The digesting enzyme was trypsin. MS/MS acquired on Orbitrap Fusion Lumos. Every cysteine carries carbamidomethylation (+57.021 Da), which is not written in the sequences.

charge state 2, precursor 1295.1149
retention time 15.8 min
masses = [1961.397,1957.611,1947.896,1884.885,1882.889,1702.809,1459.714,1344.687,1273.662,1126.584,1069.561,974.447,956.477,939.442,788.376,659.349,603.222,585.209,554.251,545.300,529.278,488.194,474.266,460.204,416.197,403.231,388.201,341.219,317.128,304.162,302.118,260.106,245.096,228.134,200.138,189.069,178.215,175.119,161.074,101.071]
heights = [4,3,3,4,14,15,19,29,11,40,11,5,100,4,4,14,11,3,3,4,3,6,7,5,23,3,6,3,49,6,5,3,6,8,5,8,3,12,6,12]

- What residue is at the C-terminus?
  Arginine (R).

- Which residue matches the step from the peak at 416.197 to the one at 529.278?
  Observed 113.081, residue mass 113.084, matched to leucine or isoleucine (L/I).

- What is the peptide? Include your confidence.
  GMQVINPM[+15.9949]GWDAFGLPAENAAVER, 0.99

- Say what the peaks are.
  m/z 101.07: Imm-Q
m/z 161.07: a2
m/z 175.12: y1
m/z 189.07: b2
m/z 200.14: int. QV-CO
m/z 228.13: int. QV
m/z 245.10: int. PM[+15.9949]
m/z 260.11: int. MQ
m/z 302.12: int. PM[+15.9949]G
m/z 304.16: y2
m/z 317.13: b3
m/z 341.22: int. QVI
m/z 388.20: a4
m/z 403.23: y3
m/z 416.20: b4
m/z 474.27: y4
m/z 488.19: int. PM[+15.9949]GW
m/z 529.28: b5
m/z 545.30: y5
m/z 554.25: int. PAENAA
m/z 603.22: int. PM[+15.9949]GWD
m/z 659.35: y6
m/z 788.38: y7
m/z 939.44: y9-NH3
m/z 956.48: y9
m/z 1069.56: y10
m/z 1126.58: y11
m/z 1273.66: y12
m/z 1344.69: y13
m/z 1459.71: y14
m/z 1702.81: y16

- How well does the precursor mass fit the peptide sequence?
  0.0 ppm, based on a calculated m/z of 1295.1149.